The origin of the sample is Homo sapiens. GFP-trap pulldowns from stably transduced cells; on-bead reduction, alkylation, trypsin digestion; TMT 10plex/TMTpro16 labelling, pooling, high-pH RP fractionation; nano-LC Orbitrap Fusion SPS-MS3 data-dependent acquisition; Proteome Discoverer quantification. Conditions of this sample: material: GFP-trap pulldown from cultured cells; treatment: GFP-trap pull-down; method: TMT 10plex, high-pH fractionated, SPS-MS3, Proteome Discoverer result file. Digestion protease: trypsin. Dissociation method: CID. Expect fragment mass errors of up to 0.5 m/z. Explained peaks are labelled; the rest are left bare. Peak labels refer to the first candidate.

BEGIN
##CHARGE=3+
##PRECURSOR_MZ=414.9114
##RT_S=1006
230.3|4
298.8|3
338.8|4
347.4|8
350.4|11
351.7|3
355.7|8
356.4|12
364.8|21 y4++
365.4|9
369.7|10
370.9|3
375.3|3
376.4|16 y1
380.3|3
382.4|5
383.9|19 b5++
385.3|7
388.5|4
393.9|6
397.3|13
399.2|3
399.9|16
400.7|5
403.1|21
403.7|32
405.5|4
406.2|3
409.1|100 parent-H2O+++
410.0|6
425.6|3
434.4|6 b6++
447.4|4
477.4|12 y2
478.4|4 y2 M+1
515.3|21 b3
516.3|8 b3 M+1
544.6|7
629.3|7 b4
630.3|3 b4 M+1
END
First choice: (tmt)-GIDNHTK(tmt)
Chance of being right: 0.98
Modified residues: a TMT 6/10/11-plex tag on the N-terminus and a TMT 6/10/11-plex tag on K7
Formula: C48[13C]8H93N13[15N]2O16
Calculated monoisotopic mass: 1241.7134 Da
Precursor error: -0.8 ppm
Intensity explained: 50%
Backbone bonds with an ion: 4 of 6
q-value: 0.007
Protein match: Serine/threonine-protein kinase 25 (STK25, O00506)
Location: 37-43
Residues whose order the peaks leave open: G1-D3